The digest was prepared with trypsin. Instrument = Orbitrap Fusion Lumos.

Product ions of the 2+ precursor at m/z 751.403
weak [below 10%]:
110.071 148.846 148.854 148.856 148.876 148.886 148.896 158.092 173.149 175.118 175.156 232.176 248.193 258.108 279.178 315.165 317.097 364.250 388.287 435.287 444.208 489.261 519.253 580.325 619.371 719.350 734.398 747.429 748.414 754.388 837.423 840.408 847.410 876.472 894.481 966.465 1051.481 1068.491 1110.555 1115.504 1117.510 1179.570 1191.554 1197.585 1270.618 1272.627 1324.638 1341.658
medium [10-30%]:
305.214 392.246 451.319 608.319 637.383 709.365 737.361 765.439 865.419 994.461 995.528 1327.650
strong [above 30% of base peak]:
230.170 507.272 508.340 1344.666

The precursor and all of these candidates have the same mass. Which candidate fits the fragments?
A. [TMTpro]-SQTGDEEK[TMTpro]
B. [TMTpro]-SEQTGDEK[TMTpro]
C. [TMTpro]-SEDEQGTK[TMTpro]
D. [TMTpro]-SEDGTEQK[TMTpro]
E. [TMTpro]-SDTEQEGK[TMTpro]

(E)

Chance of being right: 99%
Ion assignments:
internal-EQ: 258.108
intact tag: 305.214
a1: 364.250
b1: 392.246
y1: 451.319
b2-H2O: 489.261
b2: 507.272
y2: 508.340
a3: 580.325
b3: 608.319
y3-H2O: 619.371
y3: 637.383
a4: 709.365
b4-H2O: 719.350
b4: 737.361
y4-H2O: 747.429
y4-NH3: 748.414
y4: 765.439
a5: 837.423
b5-H2O: 847.410
b5: 865.419
y5-H2O: 876.472
y5: 894.481
a6: 966.465
b6: 994.461
y6: 995.528
b7: 1051.481
y7: 1110.555